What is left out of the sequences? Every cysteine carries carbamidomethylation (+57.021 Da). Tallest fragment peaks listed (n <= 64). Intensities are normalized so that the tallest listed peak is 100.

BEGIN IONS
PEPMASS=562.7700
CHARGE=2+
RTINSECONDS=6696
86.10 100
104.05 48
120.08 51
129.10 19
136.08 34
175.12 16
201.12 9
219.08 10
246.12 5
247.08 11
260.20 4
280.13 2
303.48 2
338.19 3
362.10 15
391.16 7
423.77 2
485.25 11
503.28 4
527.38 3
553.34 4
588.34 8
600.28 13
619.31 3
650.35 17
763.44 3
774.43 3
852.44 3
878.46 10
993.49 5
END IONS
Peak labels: y(2) +LK at 260.20; y(4) +NE at 503.28; y(5) +F at 650.35; y(6) +I at 763.44; y(7) +D at 878.46; y(8) +D at 993.49; b(2) +MD at 247.08; b(3) +D at 362.10; y(1)-18 at 129.10; a(2) at 219.08; imm. L/I at 86.10; imm. M at 104.05; imm. F at 120.08
Ranked matches:
- MDDIFNELK (99%)
Modifications: none; Chemical formula: C49H77N11O17S; Bonds covered: 6 of 8; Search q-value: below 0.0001; Neutral mass: 1123.525 Da; Residues whose order the peaks leave open: N6-E7, L8-K9

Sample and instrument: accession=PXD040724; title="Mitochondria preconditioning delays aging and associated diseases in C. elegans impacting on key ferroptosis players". The sample material stems from Caenorhabditis elegans. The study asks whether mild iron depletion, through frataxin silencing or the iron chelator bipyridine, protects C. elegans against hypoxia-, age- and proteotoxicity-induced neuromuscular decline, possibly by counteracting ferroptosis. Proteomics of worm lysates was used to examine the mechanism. Recorded for this sample: material: whole worms; extract: tryptic digest of worm lysate. Proteins were digested with trypsin. Acquisition instrument: Q Exactive.